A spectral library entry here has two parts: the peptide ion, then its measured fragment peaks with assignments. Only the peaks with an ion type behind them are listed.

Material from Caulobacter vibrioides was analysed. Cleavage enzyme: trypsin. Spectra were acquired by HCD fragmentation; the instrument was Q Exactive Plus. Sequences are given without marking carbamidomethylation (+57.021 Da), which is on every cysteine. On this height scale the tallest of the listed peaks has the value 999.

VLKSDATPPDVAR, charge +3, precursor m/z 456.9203
112.09, 23 (R-NH3 immonium); 143.12, 36 (internal-VA-CO); 158.09, 30 (y1-NH3);
171.11, 35 (internal-VA); 175.12, 160 (y1); 185.16, 180 (a2);
213.09, 61 (internal-PD); 213.16, 60 (b2); 229.13, 37 (y2-NH3);
242.19, 32 (internal-LK); 246.16, 31 (y2); 274.10, 42 (internal-SDA);
279.16, 235 (y5²⁺); 312.16, 45 (internal-PDV); 327.68, 738 (y6²⁺);
331.16, 22 (internal-KSD); 345.22, 328 (y3); 349.20, 22 (b7-H2O²⁺);
375.15, 48 (internal-SDAT); 383.19, 27 (internal-PDVA); 402.20, 68 (internal-KSDA);
443.23, 23 (y4-NH3); 460.25, 153 (y4); 540.28, 32 (y5-NH3);
557.30, 999 (y5); 614.35, 78 (b6); 637.33, 22 (y6-NH3);
654.36, 387 (y6); 697.39, 72 (b7-H2O); 715.40, 77 (b7)
Posterior probability: 0.99